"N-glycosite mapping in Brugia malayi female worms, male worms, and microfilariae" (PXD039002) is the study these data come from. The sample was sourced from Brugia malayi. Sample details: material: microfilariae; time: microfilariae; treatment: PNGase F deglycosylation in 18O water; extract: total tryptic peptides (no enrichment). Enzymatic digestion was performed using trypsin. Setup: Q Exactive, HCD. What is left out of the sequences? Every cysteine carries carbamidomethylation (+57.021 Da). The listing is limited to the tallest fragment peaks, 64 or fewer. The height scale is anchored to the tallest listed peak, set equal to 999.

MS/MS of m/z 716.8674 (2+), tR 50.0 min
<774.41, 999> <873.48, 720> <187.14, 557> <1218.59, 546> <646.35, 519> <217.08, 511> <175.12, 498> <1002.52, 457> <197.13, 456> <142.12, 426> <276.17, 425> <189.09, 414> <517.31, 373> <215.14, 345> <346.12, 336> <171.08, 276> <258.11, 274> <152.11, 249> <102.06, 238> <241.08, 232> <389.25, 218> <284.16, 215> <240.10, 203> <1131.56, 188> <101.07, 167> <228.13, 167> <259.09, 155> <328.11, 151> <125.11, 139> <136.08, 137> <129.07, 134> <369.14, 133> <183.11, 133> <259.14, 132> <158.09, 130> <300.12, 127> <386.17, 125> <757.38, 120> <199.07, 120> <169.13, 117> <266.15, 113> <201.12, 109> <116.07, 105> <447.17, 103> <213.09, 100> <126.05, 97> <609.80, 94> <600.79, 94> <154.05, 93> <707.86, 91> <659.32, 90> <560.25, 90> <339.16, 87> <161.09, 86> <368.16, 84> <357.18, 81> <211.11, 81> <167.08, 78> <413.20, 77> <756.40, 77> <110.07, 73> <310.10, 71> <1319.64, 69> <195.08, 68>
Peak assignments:
- y1, 175.12
- y2, 276.17
- y3, 389.25
- y4, 517.31
- y5, 646.35
- y6, 774.41
- y7, 873.48
- y8, 1002.52
- y9, 1131.56
- y10, 1218.59
- y10++, 609.80
- y11, 1319.64
- b2, 215.14
- b5, 560.25
- b6, 659.32
- y1-NH3, 158.09
- y2-NH3, 259.14
- y6-H2O, 756.40
- y6-NH3, 757.38
- y10-H2O++, 600.79
- b2-H2O, 197.13
- b3-H2O, 284.16
- b4-H2O, 413.20
- a2, 187.14
- precursor-H2O++, 707.86
- TS-CO internal, 161.09
- TS-H2O internal, 171.08
- TS internal, 189.09
- SE-H2O internal, 199.07
- SE internal, 217.08
- VQ internal, 228.13
- QE-H2O internal, 240.10
- EE-H2O internal, 241.08
- QE internal, 258.11
- EE internal, 259.09
- SEE-H2O internal, 328.11
- EVQ-H2O internal, 339.16
- SEE internal, 346.12
- EVQ internal, 357.18
- QEQ-H2O internal, 368.16
- QEQ internal, 386.17
- TSEE internal, 447.17
- imm(Q), 101.07
- imm(E), 102.06
Putative peptide: LTSEEVQEQITR
Confidence: 0.99
Mass error: -0.2 ppm; Organism: Brugia malayi; Order not shown by the fragments: none